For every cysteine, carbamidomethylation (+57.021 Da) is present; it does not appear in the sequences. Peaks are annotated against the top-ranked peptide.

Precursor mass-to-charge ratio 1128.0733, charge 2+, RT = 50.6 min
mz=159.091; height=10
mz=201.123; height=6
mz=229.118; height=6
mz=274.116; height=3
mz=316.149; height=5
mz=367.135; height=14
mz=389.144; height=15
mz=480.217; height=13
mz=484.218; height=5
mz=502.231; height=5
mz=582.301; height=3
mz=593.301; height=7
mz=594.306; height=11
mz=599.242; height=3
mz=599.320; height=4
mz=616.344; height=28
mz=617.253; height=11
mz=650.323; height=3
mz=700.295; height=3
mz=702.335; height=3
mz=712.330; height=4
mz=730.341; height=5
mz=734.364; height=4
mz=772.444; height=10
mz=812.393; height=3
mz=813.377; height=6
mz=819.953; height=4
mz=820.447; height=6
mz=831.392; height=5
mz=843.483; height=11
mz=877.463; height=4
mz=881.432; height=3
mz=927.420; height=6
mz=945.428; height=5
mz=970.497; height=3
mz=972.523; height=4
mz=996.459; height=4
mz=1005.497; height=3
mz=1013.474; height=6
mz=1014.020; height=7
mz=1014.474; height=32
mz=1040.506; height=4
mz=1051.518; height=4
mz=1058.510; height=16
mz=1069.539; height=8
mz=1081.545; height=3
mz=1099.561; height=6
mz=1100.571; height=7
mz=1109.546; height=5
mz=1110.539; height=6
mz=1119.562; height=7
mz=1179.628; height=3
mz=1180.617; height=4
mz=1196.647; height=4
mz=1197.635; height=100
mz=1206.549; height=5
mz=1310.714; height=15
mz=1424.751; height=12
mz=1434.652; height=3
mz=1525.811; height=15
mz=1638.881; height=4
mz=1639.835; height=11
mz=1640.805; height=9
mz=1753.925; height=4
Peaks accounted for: 159.091 [Imm-W] | 201.123 [a2] | 229.118 [b2] | 274.116 [int SW] | 316.149 [b3] | 389.144 [int SWD] | 484.218 [b4-H2O] | 502.231 [b4] | 582.301 [int PQQ(deam)AR] | 599.242 [b5-H2O] | 599.320 [y10^2] | 616.344 [y5] | 617.253 [b5] | 712.330 [b6-H2O] | 730.341 [b6] | 772.444 [y6] | 813.377 [b7-H2O] | 819.953 [y14^2] | 831.392 [b7] | 843.483 [y7] | 877.463 [y15^2] | 927.420 [b8-H2O] | 945.428 [b8] | 970.497 [y16^2] | 972.523 [y8] | 1005.497 [y17-NH3^2] | 1014.020 [y17^2] | 1040.506 [b9-H2O] | 1058.510 [b9] | 1100.571 [y9] | 1119.562 [precursor-NH3^2] | 1180.617 [y10-NH3] | 1197.635 [y10] | 1310.714 [y11] | 1424.751 [y12] | 1525.811 [y13] | 1638.881 [y14] | 1753.925 [y15]
Plausible peptides:
1. DISWDLTNLPQQ(deam)ARPPFQK (good)
Elemental formula: C102H155N27O31
Precursor error: -2.7 ppm
Bonds covered: 13 of 18
From protein: 4-galactosyl-N-acetylglucosaminide 3-alpha-L-fucosyltransferase 9 (FUT9, Q9Y231)
Location: 112-130
Measured neutral mass: 2254.132 Da
Order not fixed by the main ion series: D1-I2, P15-K19

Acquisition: The sample under study is from Homo sapiens. Proteolysis was carried out with trypsin. The technique used to fragment the peptides was HCD.